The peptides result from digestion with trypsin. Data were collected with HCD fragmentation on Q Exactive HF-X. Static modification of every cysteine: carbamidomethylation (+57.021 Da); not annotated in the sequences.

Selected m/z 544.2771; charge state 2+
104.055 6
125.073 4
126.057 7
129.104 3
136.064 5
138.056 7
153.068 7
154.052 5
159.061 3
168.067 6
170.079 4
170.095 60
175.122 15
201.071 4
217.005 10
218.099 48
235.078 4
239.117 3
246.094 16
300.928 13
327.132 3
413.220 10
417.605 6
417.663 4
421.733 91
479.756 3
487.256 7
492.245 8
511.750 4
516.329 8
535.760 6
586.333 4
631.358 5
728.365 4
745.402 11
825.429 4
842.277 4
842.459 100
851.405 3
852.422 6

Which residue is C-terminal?
Arginine (R)

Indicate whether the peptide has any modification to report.
No.

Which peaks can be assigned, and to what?
mz,ion
104.055,imm. M
175.122,y1
218.099,a2
246.094,b2
327.132,internal-PND
413.220,y7-NH3(2+)
421.733,y7(2+)
487.256,y8(2+)
516.329,y4
535.760,parent-NH3(2+)
631.358,y5
728.365,y6-NH3
745.402,y6
825.429,y7-NH3
842.459,y7

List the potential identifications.
NMPNDNVKR, probability 99%

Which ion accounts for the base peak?
At m/z 842.459 the ion is y7, which denotes the last 7 residues (PNDNVKR), charge 1+.

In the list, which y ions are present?
y1, y4, y5, y6, y7 and y8.